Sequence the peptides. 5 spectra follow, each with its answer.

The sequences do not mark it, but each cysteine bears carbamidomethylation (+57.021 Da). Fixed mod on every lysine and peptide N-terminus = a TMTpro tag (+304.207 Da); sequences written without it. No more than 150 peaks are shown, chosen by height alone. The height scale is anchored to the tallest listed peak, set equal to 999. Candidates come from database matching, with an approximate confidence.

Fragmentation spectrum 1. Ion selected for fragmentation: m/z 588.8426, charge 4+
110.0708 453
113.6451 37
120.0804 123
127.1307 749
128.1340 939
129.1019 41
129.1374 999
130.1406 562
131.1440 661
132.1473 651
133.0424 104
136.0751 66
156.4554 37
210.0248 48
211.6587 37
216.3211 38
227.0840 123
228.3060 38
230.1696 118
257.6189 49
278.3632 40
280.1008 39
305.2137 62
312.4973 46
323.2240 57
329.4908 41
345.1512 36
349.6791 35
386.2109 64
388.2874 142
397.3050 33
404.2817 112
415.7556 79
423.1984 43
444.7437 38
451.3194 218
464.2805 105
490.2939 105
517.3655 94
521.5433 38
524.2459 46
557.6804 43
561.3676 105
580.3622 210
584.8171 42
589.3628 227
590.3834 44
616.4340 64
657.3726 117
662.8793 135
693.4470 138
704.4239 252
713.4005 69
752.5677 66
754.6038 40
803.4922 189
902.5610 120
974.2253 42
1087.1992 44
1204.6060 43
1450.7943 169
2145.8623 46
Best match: VVSNVVHLGDTPHLEK
Conf.: 0.99
Modifications: only the fixed ones
Calculated monoisotopic mass: 2351.3458 Da
Share of listed intensity explained: 74%
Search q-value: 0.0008
Order not fixed by the main ion series: V2-N4, L8-D10
Ion assignments: 451.3194 is y(1), 580.3622 is y(2), 693.4470 is y(3), 415.7556 is y(4)++, 464.2805 is y(5)++, 657.3726 is y(9)++, 1450.7943 is y(10), 404.2817 is b(1), 704.4239 is b(4), 803.4922 is b(5), 902.5610 is b(6), 662.8793 is b(10)++, 713.4005 is b(11)++, 423.1984 is internal-HLGD, 110.0708 is imm H, 305.2137 is intact tag, 127.1307 is tag reporter, 128.1340 is tag reporter, 129.1374 is tag reporter, 130.1406 is tag reporter, 131.1440 is tag reporter, 132.1473 is tag reporter

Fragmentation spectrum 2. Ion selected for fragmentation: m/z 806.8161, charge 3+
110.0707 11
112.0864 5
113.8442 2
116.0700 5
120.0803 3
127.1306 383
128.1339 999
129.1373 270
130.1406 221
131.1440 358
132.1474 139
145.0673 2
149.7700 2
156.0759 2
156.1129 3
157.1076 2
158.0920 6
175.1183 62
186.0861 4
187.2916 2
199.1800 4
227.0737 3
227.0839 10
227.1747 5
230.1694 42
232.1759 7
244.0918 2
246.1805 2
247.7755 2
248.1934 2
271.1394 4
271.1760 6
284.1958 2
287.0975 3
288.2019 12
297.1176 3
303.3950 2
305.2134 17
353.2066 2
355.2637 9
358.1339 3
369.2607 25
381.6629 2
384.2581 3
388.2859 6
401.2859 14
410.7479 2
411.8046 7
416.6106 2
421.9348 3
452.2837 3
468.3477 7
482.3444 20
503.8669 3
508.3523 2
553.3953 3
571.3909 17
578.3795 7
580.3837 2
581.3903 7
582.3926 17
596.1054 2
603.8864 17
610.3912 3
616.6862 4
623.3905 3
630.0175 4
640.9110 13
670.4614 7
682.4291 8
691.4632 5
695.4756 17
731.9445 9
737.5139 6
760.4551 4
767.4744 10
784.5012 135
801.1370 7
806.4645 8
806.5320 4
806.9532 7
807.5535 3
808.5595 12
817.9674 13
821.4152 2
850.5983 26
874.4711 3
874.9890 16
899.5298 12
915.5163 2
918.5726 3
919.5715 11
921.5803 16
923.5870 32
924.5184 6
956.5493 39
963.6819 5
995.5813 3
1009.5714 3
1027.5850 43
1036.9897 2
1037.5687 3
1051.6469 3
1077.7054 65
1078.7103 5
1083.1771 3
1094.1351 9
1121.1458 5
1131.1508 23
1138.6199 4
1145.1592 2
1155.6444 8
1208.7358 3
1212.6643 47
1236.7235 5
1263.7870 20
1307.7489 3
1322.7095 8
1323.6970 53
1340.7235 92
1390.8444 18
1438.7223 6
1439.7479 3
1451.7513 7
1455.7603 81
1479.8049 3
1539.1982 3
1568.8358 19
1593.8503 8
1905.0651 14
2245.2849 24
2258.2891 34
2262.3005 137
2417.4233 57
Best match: KLLDQGQAGDNVGILLR
Conf.: 0.99
Modifications: only the fixed ones
Calculated monoisotopic mass: 2417.4251 Da
Share of listed intensity explained: 81%
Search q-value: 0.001
Order not fixed by the main ion series: none
Ion assignments: 175.1183 is y(1), 288.2019 is y(2), 401.2859 is y(3), 571.3909 is y(5), 670.4614 is y(6), 784.5012 is y(7), 899.5298 is y(8), 956.5493 is y(9), 1027.5850 is y(10), 1155.6444 is y(11), 1212.6643 is y(12), 1340.7235 is y(13), 1455.7603 is y(14), 1568.8358 is y(15), 737.5139 is b(1), 369.2607 is b(1)++, 850.5983 is b(2), 963.6819 is b(3), 482.3444 is b(3)++, 603.8864 is b(5)++, 1263.7870 is b(6), 731.9445 is b(8)++, 760.4551 is b(9)++, 817.9674 is b(10)++, 874.9890 is b(11)++, 924.5184 is b(12)++, 1905.0651 is b(13), 1009.5714 is b(14)++, 157.1076 is y(1)-H2O, 158.0920 is y(1)-NH3, 271.1760 is y(2)-NH3, 384.2581 is y(3)-NH3, 767.4744 is y(7)-NH3, 1138.6199 is y(11)-NH3, 1322.7095 is y(13)-H2O, 1323.6970 is y(13)-NH3, 1438.7223 is y(14)-NH3, 623.3905 is b(6)-H2O++, 915.5163 is b(12)-H2O++, 801.1370 is parent-NH3+++, 186.0861 is internal-QG, 199.1800 is internal-LL-CO, 227.1747 is internal-LL, 244.0918 is internal-DQ, 271.1394 is internal-NVG, 284.1958 is internal-GIL, 287.0975 is internal-GDN, 358.1339 is internal-AGDN, 112.0864 is imm R-NH3, 305.2134 is intact tag, 127.1306 is tag reporter, 128.1339 is tag reporter, 129.1373 is tag reporter, 130.1406 is tag reporter, 131.1440 is tag reporter, 132.1474 is tag reporter

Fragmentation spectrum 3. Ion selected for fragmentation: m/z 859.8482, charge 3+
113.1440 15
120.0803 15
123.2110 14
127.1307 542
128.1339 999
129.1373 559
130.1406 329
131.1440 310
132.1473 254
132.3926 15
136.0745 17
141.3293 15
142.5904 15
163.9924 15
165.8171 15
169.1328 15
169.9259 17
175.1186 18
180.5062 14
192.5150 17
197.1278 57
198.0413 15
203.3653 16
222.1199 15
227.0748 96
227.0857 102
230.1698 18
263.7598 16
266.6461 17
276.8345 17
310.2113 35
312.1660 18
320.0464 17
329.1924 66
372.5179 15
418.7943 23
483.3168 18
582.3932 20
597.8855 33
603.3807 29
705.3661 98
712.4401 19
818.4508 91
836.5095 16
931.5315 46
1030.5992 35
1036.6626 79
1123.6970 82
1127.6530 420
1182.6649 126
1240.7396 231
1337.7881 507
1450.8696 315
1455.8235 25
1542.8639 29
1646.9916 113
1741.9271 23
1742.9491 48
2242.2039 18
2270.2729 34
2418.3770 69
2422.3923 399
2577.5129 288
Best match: KVAESVDLPVILYNVPGR
Conf.: 0.99
Modifications: only the fixed ones
Calculated monoisotopic mass: 2576.5187 Da
Share of listed intensity explained: 80%
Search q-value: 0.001
Order not fixed by the main ion series: K1-V2, A3-E4, V6-D7, Y13-V15, P16-G17
Ion assignments: 175.1186 is y(1), 329.1924 is y(3), 705.3661 is y(6), 818.4508 is y(7), 931.5315 is y(8), 1030.5992 is y(9), 1127.6530 is y(10), 1240.7396 is y(11), 418.7943 is b(2)++, 1036.6626 is b(4), 1123.6970 is b(5), 1337.7881 is b(7), 1450.8696 is b(8), 1646.9916 is b(10), 312.1660 is y(3)-NH3, 2577.5129 is parent, 169.1328 is internal-PV-CO, 197.1278 is internal-PV, 310.2113 is internal-LPV, 136.0745 is imm Y, 127.1307 is tag reporter, 128.1339 is tag reporter, 129.1373 is tag reporter, 130.1406 is tag reporter, 131.1440 is tag reporter, 132.1473 is tag reporter

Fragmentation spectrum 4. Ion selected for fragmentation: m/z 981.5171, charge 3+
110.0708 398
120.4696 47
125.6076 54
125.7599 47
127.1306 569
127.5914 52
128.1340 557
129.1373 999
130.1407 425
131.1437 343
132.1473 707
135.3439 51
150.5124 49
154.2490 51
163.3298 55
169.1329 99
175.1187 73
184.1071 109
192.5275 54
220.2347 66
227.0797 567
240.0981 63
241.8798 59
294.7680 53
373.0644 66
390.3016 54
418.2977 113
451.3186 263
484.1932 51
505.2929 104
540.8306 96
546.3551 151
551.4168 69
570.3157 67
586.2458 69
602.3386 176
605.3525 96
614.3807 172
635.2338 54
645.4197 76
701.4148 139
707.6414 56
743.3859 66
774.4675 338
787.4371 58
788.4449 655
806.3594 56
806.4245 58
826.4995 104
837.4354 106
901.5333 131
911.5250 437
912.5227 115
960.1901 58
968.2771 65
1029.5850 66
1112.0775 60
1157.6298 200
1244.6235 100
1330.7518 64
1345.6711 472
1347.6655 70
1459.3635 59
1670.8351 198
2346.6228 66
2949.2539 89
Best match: LQVEHPVTEM(+15.99)ITGEDLVEWQLR
Conf.: 0.90
Modifications: oxidation on M10
Calculated monoisotopic mass: 2941.5180 Da
Share of listed intensity explained: 57%
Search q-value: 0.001
Order not fixed by the main ion series: P6-I11, G13-E18, W19-L21
Ion assignments: 175.1187 is y(1), 602.3386 is y(4), 1244.6235 is y(10), 1345.6711 is y(11), 418.2977 is b(1), 546.3551 is b(2), 645.4197 is b(3), 774.4675 is b(4), 911.5250 is b(5), 1670.8351 is y(14)-CH4SO, 390.3016 is a(1), 110.0708 is imm H, 127.1306 is tag reporter, 128.1340 is tag reporter, 129.1373 is tag reporter, 130.1407 is tag reporter, 131.1437 is tag reporter, 132.1473 is tag reporter, 912.5227 is b(5) iso1

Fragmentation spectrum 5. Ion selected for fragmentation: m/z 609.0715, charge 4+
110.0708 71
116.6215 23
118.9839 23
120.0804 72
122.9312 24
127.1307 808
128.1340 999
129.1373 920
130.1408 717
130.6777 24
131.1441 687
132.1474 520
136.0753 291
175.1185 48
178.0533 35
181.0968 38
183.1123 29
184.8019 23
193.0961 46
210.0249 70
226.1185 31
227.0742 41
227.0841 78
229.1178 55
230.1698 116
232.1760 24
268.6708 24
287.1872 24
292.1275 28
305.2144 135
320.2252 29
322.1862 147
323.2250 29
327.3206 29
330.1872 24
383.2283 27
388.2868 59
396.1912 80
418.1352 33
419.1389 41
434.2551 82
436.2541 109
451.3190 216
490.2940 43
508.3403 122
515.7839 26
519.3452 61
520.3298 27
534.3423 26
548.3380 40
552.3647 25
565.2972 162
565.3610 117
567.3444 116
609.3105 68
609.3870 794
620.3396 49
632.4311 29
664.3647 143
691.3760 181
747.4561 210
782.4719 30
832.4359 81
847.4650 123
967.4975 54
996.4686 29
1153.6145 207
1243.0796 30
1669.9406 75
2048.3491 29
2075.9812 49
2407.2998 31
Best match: MPSAVGYQPTLAEEM(+15.99)GK
Conf.: 0.90
Modifications: oxidation on M15
Calculated monoisotopic mass: 2432.2577 Da
Share of listed intensity explained: 60%
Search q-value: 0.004
Order not fixed by the main ion series: P2-S3, V5-G6, Y7-M15
Ion assignments: 451.3190 is y(1), 508.3403 is y(2), 436.2541 is b(1), 620.3396 is b(3), 691.3760 is b(4), 847.4650 is b(6), 383.2283 is internal-PTLA, 136.0753 is imm Y, 305.2144 is intact tag, 127.1307 is tag reporter, 128.1340 is tag reporter, 129.1373 is tag reporter, 130.1408 is tag reporter, 131.1441 is tag reporter, 132.1474 is tag reporter

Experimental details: enzyme=trypsin. Instrument = Orbitrap Exploris 480. Note that fragments of known charge are reported as if singly charged.